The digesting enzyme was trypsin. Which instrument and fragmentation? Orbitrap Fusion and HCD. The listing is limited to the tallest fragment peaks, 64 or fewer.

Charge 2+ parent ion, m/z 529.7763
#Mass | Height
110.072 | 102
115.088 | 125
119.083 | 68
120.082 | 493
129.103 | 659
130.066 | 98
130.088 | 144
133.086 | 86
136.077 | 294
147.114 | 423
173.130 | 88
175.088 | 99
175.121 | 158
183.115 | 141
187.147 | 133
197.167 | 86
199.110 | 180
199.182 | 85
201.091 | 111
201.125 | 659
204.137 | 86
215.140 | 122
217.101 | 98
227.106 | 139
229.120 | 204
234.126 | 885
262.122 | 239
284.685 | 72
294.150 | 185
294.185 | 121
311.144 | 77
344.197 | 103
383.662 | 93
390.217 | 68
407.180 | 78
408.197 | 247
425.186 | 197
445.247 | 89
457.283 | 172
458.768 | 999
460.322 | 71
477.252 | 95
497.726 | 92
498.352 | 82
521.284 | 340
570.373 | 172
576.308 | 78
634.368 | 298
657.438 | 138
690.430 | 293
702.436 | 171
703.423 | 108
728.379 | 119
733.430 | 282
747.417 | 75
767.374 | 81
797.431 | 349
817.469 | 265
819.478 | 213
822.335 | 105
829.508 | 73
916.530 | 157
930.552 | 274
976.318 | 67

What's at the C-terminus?
The residue is lysine (K).

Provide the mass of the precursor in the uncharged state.
Neutral mass = 2 × (m/z − 1.00728) = 1057.538 Da.

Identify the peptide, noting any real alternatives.
NFYLLGM(ox)GK
Probability correct: 0.99

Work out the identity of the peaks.
147.11 -> y1+ | 204.14 -> y2+ | 408.20 -> y4+ | 521.28 -> y5+ | 634.37 -> y6+ | 797.43 -> y7+ | 262.12 -> b2+ | 425.19 -> b3+ | 129.10 -> y1-H2O+ | 130.09 -> y1-NH3+ | 344.20 -> y4-CH4SO+ | 457.28 -> y5-CH4SO+ | 733.43 -> y7-CH4SO+ | 407.18 -> b3-H2O+ | 234.13 -> a2+ | 120.08 -> imm(F) | 136.08 -> imm(Y)

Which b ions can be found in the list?
b2 and b3.

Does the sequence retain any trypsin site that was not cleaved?
No missed cleavages.

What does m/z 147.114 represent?
For m/z 147.114, the assignment is y1+: the last residue (K), charge 1+.

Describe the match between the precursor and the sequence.
Theoretical m/z 529.7706; mass error +10.8 ppm.